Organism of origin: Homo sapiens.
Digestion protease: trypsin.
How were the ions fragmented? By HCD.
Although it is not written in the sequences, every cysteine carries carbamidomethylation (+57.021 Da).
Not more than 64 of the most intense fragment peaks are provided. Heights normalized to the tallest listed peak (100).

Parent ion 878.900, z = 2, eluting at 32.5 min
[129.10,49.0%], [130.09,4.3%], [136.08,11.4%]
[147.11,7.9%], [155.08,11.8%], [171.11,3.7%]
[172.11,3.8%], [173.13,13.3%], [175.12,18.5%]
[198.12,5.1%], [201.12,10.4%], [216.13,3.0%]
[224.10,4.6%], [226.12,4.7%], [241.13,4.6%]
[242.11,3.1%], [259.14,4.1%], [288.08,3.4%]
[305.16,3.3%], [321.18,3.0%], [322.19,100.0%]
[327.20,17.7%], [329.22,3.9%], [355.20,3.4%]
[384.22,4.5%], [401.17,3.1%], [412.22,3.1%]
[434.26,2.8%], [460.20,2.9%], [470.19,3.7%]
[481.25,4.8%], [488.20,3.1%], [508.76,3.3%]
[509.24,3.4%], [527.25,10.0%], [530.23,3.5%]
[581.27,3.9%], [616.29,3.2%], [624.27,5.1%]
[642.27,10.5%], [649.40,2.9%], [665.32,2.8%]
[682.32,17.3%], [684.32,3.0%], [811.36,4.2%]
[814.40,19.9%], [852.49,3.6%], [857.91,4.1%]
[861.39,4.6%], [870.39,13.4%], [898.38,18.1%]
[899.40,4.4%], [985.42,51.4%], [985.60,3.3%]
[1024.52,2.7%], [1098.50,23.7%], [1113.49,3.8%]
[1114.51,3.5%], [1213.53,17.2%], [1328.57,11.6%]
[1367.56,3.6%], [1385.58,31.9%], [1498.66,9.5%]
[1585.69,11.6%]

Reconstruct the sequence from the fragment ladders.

The 2+ precursor ion, m/z 878.900, has neutral mass 1755.785 Da.

y series from the C-terminal end, starting value H2O + H+ (19.018):
y1 175.12: +156.10 = R
y2 322.19: +147.07 = F
y(n) 581.27: +259.08 = a gap (could be C(+57.02) + V, or M + Q, in either order)
y(n) 682.32: +101.05 = T
y(n) 811.36: +129.04 = E
y(n) 898.38: +87.02 = S
y(n) 985.42: +87.04 = S
y(n) 1098.50: +113.08 = L/I
y(n) 1213.53: +115.03 = D
y(n) 1328.57: +115.04 = D
y(n) 1385.58: +57.01 = G
y(n) 1498.66: +113.08 = L/I
y(n) 1585.69: +87.03 = S
MH+ minus the last y ion: 171.10 = K with the terminal +43.01

b-ion series, N-terminus onward, starting at 1.007 (a proton):
b1 172.11: +171.10 = K with the terminal +43.01
b2 259.14: +87.03 = S

Combined: [+43.0058]-KSLGDDLSSET[259.08]FR. These steps give only the mass of each gap. Any L could be I.

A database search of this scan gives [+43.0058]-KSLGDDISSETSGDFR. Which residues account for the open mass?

- SGD: calculated 259.080, observed 259.08
The whole peptide comes to 1755.791 Da, against 1755.785 measured.

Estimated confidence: 99%
Assignments:
internal LG	171.11
b1	172.11
internal SL-CO	173.13
y1	175.12
internal SL	201.12
b2-H2O	241.13
b2-NH3	242.11
b2	259.14
internal GDD	288.08
y2-NH3	305.16
y2	322.19
b3-NH3	355.20
internal LGDD	401.17
b4-NH3	412.22
b5-NH3	527.25
y5	581.27
b6-NH3	642.27
y6	682.32
y7	811.36
parent-NH3²⁺	870.39
y8	898.38
y9	985.42
y10	1098.50
y11	1213.53
y12	1328.57
y13-H2O	1367.56
y13	1385.58
y14	1498.66
y15	1585.69